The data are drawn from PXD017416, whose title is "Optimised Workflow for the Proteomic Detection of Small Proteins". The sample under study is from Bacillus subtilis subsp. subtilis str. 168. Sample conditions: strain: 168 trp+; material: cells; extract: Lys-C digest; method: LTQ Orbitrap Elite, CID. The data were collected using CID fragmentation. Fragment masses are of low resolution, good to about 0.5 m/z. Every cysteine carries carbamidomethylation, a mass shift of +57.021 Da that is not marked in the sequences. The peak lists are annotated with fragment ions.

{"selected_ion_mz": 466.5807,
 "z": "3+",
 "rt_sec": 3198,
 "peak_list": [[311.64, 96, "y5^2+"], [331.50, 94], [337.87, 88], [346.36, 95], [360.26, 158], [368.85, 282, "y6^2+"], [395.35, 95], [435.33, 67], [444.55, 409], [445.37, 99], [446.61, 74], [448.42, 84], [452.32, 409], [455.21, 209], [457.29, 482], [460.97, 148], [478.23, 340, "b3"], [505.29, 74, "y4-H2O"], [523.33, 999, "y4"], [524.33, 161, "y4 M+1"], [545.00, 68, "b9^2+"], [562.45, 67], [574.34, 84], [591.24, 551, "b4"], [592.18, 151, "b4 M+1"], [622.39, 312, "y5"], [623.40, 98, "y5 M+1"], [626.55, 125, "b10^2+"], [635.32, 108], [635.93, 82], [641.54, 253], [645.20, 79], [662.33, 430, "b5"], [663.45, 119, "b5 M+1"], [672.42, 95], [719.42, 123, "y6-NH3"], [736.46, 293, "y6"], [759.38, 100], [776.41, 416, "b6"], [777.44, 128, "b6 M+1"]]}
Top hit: (carb)-RYDLANVGRYK
Probability: 80%
Precursor neutral mass: 1396.720 Da